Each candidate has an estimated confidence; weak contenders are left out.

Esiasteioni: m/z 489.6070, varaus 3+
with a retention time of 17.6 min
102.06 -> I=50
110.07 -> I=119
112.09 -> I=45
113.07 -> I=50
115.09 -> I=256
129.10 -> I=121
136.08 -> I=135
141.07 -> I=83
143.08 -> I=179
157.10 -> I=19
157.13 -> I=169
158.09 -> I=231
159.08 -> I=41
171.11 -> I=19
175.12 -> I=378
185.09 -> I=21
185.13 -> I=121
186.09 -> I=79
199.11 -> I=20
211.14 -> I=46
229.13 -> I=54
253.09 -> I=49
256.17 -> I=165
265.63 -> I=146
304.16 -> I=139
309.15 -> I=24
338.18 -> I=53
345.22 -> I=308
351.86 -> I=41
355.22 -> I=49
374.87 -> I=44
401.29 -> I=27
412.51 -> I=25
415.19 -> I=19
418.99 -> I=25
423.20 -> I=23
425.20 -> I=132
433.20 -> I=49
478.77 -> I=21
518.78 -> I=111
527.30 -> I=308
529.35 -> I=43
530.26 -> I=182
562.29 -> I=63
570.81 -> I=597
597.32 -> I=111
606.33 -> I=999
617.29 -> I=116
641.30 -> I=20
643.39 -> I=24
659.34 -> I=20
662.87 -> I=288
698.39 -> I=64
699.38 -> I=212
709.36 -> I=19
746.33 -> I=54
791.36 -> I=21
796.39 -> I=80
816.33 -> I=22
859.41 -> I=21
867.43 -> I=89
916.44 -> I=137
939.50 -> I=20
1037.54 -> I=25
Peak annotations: imm. R-NH3 (112.09) | a2 (115.09) | internal-AS-H2O (141.07) | b2 (143.08) | internal-SP-CO (157.10) | internal-AI-CO (157.13) | y1-NH3 (158.09) | internal-AS (159.08) | internal-VA (171.11) | y1 (175.12) | internal-SP (185.09) | internal-AI (185.13) | internal-PT (199.11) | y2-NH3 (229.13) | b3 (256.17) | y3 (345.22) | y9++ (478.77) | y10-NH3++ (518.78) | y11-NH3++ (562.29) | y11++ (570.81) | y12-H2O++ (597.32) | y12++ (606.33) | y13++ (662.87) | y14++ (698.39) | y7 (699.38) | y9-NH3 (939.50)
Sequence: AAIASPTRPAADVAR - 99%
Calculated mass: 1465.8001 Da; Explained intensity: 64%; Cleavages seen: 8 of 14; Source protein: Methyltransferase (CCNA_02340, A0A0H3CA74); Protein's organism: Caulobacter vibrioides; Order taken from the database: S5-P6, T7-R8, P9-D12, V13-A14
Likely also present: NAIDHGLESPEER [z=3] - b2 (186.09) | y2 (304.16) | y3 (433.20) | y4 (530.26) | y5 (617.29) | y6 (746.33) | y8 (916.44)

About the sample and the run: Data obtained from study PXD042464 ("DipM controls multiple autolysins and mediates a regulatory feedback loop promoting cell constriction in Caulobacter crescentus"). Species sampled: Caulobacter vibrioides. The study maps protein interaction partners of the cell-division regulator DipM and its autolysin targets in Caulobacter crescentus by crosslinking co-immunoprecipitation and mass spectrometry. These runs belong to the SdpA-FLAG bait experiment, in which the FLAG-tagged lytic transglycosylase SdpA is compared with an untagged SdpA control strain. The sample was digested using trypsin. Setup: Q Exactive Plus, HCD.